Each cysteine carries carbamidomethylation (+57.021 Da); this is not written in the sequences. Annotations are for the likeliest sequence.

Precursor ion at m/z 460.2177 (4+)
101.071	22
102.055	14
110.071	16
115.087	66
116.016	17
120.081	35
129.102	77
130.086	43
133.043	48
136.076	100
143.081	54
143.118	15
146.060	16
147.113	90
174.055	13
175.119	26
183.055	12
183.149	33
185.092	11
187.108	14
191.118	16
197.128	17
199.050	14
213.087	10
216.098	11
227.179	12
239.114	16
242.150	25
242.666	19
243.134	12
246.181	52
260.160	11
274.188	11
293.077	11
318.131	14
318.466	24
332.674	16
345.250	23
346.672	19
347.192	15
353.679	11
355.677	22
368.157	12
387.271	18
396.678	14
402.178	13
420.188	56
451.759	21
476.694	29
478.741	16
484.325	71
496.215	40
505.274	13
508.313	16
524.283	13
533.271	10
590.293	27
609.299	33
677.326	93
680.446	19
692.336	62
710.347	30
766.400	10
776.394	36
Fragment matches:
Imm-E 102.055
y1-H2O 129.102
y1-NH3 130.086
Imm-C(cam) 133.043
Imm-Y 136.076
y1 147.113
y2 246.181
y3 345.250
y4 508.313
Candidate sequences:
#1 NPDKDERPW(+31.99)CYVVK - very low
Neutral mass: 1836.842 Da

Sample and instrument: Sample: Mus musculus. Sample details: material: blood plasma. Digest: trypsin. The technique used to fragment the peptides was HCD.